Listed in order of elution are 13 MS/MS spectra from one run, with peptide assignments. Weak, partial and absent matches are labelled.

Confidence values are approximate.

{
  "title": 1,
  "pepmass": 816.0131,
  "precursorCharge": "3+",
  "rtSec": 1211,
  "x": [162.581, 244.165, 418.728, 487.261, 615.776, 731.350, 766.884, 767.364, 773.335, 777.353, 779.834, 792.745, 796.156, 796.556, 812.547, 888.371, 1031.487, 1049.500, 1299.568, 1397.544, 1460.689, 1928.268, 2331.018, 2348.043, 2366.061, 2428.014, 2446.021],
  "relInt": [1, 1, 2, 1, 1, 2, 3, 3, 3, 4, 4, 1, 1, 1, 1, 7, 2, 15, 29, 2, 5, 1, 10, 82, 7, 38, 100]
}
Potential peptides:
* ERDSGVEDGRES(ph)PSYNTPSQR (prob. 90%)
Modifications: phosphorylation on S12
Calculated monoisotopic mass: 2445.0194 Da
Matched intensity: 51%
Cleavages seen: 5 of 20
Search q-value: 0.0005
Annotated peaks: y4 = 487.261; b11^2+ = 615.776; b7 = 773.335; y13^2+ = 779.834; b8 = 888.371; y9-18 = 1031.487; y9 = 1049.500; b12-98 = 1299.568; b12 = 1397.544; y13-98 = 1460.689; precursor = 2446.021

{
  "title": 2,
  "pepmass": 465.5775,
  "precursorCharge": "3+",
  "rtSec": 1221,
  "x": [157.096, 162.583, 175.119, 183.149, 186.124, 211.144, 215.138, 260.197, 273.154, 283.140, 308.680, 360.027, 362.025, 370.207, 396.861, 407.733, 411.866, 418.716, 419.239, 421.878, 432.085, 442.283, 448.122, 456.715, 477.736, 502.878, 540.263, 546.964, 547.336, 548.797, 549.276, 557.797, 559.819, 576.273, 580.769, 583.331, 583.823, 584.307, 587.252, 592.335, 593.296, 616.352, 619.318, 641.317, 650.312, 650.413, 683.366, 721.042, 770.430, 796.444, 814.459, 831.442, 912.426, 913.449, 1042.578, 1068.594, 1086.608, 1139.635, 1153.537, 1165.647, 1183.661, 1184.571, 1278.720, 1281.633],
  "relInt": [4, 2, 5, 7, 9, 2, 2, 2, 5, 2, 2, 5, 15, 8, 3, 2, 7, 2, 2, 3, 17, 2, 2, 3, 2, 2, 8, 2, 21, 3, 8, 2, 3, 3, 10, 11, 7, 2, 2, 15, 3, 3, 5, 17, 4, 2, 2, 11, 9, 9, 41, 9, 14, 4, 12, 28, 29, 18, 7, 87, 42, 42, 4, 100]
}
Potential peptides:
* LPSGKPTS(ph)PFRK (prob. 98%)
Modifications: phosphorylation on S8
Calculated monoisotopic mass: 1393.7119 Da
Matched intensity: 53%
Cleavages seen: 5 of 11
Annotated peaks: a2 = 183.149; int(GK) = 186.124; b2 = 211.144; int(SGK) = 273.154; y5-98^2+ = 308.680; int(PSGK) = 370.207; y7-98^2+ = 407.733; y7^2+ = 456.715; y9-18^2+ = 540.263; y4 = 547.336; y9^2+ = 549.276; y11-98^2+ = 592.335; y5-98 = 616.352; y11^2+ = 641.317; y7-98 = 814.459; y7 = 912.426; y10-98 = 1086.608; y11-98 = 1183.661; y10 = 1184.571; y11 = 1281.633

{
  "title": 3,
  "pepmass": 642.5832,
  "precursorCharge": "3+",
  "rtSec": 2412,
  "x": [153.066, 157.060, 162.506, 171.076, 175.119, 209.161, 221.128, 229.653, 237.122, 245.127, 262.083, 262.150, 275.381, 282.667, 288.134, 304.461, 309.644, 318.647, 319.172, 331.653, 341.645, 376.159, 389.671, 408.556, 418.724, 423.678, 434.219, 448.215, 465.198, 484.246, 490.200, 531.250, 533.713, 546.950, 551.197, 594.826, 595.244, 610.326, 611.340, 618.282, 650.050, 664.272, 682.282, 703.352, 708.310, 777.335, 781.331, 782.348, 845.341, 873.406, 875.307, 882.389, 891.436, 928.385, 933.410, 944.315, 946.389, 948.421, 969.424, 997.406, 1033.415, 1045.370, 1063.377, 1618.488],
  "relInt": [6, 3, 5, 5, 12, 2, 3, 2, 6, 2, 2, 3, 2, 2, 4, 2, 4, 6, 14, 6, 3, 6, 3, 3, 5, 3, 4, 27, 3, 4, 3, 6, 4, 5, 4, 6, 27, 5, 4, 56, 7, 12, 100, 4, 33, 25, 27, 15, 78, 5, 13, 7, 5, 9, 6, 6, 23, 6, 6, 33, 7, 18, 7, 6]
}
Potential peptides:
* S(ph)RTTS(ph)LSSTYSM(ox)EGSR (prob. 35%)
* SRTT(ph)S(ph)LSSTYSM(ox)EGSR (prob. 15%)
* SRT(ph)TS(ph)LSSTYSM(ox)EGSR (prob. 15%)
* S(ph)RTT(ph)SLSSTYSM(ox)EGSR (prob. 15%)
Annotated peaks for the leading candidate: y1 = 175.119; y2-17 = 245.127; y2 = 262.150; y6-64^2+ = 309.644; y3 = 319.172; y6^2+ = 341.645; y4 = 448.215; y5-64 = 531.250; y5 = 595.244; y6-64 = 618.282; y6-18 = 664.272; y6 = 682.282; b6-98 = 708.310; y7 = 845.341; b7-18 = 875.307; y8-64 = 882.389; y8-18 = 928.385; y8 = 946.389; y9-64 = 969.424; y9 = 1033.415; b9-18 = 1063.377

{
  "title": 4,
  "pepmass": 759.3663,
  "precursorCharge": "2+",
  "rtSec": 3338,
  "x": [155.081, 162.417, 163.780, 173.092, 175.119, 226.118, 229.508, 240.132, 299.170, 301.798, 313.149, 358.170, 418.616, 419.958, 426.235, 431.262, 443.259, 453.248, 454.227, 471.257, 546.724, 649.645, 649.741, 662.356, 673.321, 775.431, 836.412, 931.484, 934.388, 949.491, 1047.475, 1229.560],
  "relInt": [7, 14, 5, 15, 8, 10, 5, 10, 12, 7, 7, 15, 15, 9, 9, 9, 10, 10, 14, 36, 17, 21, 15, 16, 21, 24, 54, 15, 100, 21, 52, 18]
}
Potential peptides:
* ATANLIFEEKKSS(ph) (prob. 50%)
* ATANLIFEEKKS(ph)S (prob. 40%)
Annotated peaks for the leading candidate: b2-18 = 155.081; b2 = 173.092; b3-18 = 226.118; int(ANL) = 299.170; b4 = 358.170; y4-98 = 431.262; a5 = 443.259; b5-18 = 453.248; b5-17 = 454.227; b5 = 471.257; y11^2+ = 673.321; y7-98 = 836.412; y7 = 934.388; y8-98 = 949.491; y8 = 1047.475

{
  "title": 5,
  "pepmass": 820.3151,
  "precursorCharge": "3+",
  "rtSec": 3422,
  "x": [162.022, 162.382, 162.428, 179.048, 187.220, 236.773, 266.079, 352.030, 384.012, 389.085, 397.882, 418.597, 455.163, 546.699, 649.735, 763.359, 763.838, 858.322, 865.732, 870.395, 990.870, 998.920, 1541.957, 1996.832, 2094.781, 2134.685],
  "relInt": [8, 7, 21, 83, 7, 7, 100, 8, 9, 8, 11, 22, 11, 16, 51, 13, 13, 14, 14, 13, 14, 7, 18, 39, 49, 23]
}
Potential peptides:
* AC(cam)THSDSTEGVGQVS(ph)HTMEVSC(cam) (prob. 15%)
* AC(cam)THS(ph)DSTEGVGQVSHTMEVSC(cam) (prob. 15%)
* AC(cam)THSDS(ph)TEGVGQVSHTMEVSC(cam) (prob. 10%)
* AC(cam)T(ph)HSDSTEGVGQVSHTMEVSC(cam) (prob. 5%)
Annotated peaks for the leading candidate: y1 = 179.048; y2 = 266.079; b16-18^2+ = 858.322; b19-98^2+ = 998.920; b19-98 = 1996.832; b19 = 2094.781

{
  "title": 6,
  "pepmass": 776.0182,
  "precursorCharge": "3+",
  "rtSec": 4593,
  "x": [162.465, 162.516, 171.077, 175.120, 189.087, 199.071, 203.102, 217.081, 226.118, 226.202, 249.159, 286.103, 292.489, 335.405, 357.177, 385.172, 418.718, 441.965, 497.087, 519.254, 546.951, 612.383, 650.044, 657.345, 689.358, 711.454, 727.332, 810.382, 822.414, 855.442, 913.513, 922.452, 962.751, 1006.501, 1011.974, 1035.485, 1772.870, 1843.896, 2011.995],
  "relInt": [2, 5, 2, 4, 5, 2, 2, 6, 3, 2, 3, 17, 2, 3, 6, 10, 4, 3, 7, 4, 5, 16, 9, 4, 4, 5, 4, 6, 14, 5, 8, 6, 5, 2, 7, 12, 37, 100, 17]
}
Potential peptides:
* SES(ph)VAEEDGDSVKSDVPVQLR (prob. 85%)
Modifications: phosphorylation on S3
Calculated monoisotopic mass: 2325.0373 Da
Matched intensity: 69%
Cleavages seen: 8 of 20
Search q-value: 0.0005
Annotated peaks: y1 = 175.120; a2 = 189.087; b2-18 = 199.071; b2 = 217.081; b3-98 = 286.103; b4-98 = 385.172; y5 = 612.383; y6 = 711.454; y15^2+ = 822.414; y8 = 913.513; y17^2+ = 922.452; y19-98^2+ = 1006.501; y16 = 1772.870; y17 = 1843.896; y19-98 = 2011.995

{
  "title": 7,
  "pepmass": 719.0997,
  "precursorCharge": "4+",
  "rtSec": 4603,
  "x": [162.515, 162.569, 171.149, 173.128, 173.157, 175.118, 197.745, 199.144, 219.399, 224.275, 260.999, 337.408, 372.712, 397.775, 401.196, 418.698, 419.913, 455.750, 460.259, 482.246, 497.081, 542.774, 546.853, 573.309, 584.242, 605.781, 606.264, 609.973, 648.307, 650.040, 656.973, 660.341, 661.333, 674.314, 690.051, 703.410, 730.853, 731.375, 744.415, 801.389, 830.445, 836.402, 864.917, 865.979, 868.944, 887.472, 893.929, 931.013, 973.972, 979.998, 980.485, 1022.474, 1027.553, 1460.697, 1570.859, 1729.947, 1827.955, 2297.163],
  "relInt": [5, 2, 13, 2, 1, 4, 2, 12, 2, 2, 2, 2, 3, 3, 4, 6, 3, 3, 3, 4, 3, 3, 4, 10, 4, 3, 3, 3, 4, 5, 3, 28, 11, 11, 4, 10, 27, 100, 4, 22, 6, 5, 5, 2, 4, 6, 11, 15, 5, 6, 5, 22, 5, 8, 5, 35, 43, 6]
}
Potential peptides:
* RQNT(ph)IEQLHFIPGGGGSGGGVASNQGVR (prob. 90%)
Modifications: phosphorylation on T4
Calculated monoisotopic mass: 2872.3730 Da
Matched intensity: 44%
Cleavages seen: 10 of 27
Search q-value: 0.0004
Annotated peaks: y1 = 175.118; b4-98 = 482.246; y5 = 573.309; y6 = 660.341; b10^2+ = 674.314; b11^2+ = 730.853; y7 = 731.375; y8 = 830.445; b14^2+ = 836.402; b15^2+ = 864.917; y9 = 887.472; b20^2+ = 1022.474; b11 = 1460.697

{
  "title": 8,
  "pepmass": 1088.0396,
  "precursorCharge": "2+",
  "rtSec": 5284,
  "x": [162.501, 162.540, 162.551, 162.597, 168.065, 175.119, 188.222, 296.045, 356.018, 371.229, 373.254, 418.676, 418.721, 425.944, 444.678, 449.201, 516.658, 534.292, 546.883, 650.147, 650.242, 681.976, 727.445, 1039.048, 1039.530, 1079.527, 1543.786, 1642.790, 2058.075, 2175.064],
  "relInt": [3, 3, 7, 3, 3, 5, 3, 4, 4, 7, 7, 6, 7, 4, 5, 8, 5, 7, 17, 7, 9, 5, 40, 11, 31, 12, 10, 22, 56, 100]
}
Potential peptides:
* IKEYPLYTEGSS(ph)PSAVVVR (prob. 70%)
* IKEYPLYT(ph)EGSSPSAVVVR (prob. 10%)
* IKEYPLYTEGS(ph)SPSAVVVR (prob. 5%)
Annotated peaks for the leading candidate: y1 = 175.119; b3 = 371.229; y3 = 373.254; b4 = 534.292; y7 = 727.445; precursor-98^2+ = 1039.048; precursor-17^2+ = 1079.527; precursor = 2175.064

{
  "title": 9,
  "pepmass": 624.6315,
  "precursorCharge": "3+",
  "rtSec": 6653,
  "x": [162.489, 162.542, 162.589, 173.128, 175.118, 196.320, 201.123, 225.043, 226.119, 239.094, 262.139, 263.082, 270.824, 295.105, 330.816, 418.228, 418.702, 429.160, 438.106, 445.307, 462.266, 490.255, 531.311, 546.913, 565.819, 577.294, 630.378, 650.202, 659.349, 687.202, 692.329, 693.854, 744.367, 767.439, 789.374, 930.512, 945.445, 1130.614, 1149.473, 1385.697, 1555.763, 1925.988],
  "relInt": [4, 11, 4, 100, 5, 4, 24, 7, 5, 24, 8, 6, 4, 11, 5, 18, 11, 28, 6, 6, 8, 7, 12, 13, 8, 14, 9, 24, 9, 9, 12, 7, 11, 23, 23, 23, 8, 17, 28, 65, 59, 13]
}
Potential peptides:
* SLS(ph)TSGESLYHVLGVDK (prob. 40%)
* SLSTS(ph)GESLYHVLGVDK (prob. 30%)
* SLST(ph)SGESLYHVLGVDK (prob. 25%)
Annotated peaks for the leading candidate: a2 = 173.128; b2 = 201.123; y2 = 262.139; y4 = 418.228; y5 = 531.311; y10^2+ = 565.819; y6 = 630.378; y13-17^2+ = 693.854; y14-17^2+ = 744.367; y7 = 767.439; y8 = 930.512; y10 = 1130.614; y13-18 = 1385.697

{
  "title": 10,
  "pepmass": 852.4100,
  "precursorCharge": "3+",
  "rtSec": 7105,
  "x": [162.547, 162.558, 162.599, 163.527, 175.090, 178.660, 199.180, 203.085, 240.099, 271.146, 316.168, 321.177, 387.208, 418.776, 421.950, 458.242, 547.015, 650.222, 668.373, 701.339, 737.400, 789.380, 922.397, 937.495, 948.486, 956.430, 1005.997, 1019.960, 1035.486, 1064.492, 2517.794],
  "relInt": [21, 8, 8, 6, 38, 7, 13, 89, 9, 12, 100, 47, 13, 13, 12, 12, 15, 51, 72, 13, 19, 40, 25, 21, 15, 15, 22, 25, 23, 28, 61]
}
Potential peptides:
* AMLLAQQMTSGSSTLLSS(ph)PLHSSK (prob. 85%)
Modifications: phosphorylation on S18
Calculated monoisotopic mass: 2554.2172 Da
Matched intensity: 53%
Cleavages seen: 7 of 23
Annotated peaks: a2 = 175.090; b2 = 203.085; b3 = 316.168; y3 = 321.177; y4 = 458.242; y6 = 668.373; y7-98 = 737.400; y8 = 922.397; y19-17^2+ = 1019.960; y9 = 1035.486

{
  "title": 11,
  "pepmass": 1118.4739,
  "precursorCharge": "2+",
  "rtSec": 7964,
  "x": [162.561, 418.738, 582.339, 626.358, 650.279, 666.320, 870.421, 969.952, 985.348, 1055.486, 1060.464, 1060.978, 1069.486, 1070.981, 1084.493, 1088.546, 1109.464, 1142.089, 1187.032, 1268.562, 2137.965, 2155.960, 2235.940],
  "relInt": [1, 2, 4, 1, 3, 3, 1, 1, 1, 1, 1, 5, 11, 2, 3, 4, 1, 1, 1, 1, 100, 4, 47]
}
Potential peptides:
* RNLLEEDS(ph)DEEEDFFLR (prob. 90%)
Modifications: phosphorylation on S8
Calculated monoisotopic mass: 2234.9369 Da
Matched intensity: 35%
Cleavages seen: 4 of 16
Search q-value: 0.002
Annotated peaks: y4 = 582.339; b5 = 626.358; b7 = 870.421; precursor-98^2+ = 1069.486; y8 = 1084.493; precursor-18^2+ = 1109.464; y10-98 = 1268.562; precursor = 2235.940

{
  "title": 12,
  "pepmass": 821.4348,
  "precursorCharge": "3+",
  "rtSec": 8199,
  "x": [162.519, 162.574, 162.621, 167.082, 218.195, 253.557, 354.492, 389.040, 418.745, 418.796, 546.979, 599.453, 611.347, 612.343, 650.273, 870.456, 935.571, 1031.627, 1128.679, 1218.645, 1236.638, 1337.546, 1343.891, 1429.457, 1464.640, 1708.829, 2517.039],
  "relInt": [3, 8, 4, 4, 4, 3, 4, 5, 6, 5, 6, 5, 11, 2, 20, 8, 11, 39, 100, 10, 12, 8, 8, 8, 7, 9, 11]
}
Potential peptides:
* RPMETAAIS(ph)PSLPPPLIPLPER (prob. 50%)
* RPMETAAISPS(ph)LPPPLIPLPER (prob. 5%)
Annotated peaks for the leading candidate: y5 = 611.347; b8 = 870.456; y9 = 1031.627; y10 = 1128.679; b12-98 = 1236.638

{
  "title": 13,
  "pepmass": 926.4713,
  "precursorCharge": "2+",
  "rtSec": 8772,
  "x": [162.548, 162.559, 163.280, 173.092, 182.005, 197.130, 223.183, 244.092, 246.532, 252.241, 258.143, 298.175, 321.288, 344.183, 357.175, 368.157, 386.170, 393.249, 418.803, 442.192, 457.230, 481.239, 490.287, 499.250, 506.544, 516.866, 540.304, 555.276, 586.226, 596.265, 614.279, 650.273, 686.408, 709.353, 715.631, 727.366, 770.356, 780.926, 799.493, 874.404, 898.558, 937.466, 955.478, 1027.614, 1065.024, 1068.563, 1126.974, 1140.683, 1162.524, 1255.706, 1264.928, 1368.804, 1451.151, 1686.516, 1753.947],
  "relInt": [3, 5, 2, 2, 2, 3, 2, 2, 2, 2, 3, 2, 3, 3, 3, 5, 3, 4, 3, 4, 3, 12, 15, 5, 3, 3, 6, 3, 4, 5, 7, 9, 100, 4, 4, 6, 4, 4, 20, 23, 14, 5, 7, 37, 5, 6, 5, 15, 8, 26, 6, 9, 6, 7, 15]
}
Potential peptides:
* TAS(ph)GSLDIEVIPVTIEK (prob. 50%)
* TASGS(ph)LDIEVIPVTIEK (prob. 45%)
Annotated peaks for the leading candidate: b2 = 173.092; int(PV) = 197.130; y2-18 = 258.143; int(PVT) = 298.175; int(TIE) = 344.183; b5-98 = 386.170; int(DIEV) = 457.230; y4 = 490.287; b6-98 = 499.250; int(PVTIE) = 540.304; b7-98 = 614.279; y6 = 686.408; b8-98 = 727.366; y7 = 799.493; y8 = 898.558; b10-98 = 955.478; y9 = 1027.614; b11-98 = 1068.563; y10 = 1140.683; y11 = 1255.706; y12 = 1368.804

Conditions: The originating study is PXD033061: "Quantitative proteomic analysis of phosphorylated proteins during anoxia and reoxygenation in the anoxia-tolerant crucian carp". Taxon: Carassius carassius. Brain tissue lysed, acetone-precipitated, reduced, alkylated and trypsin-digested; phosphopeptides enriched on TiO2; nano-LC C18 50 cm, 180 min gradient; Q Exactive data-dependent top-10 HCD, label-free quantitation. Digestion enzyme: trypsin. For these measurements the instrument was Q Exactive.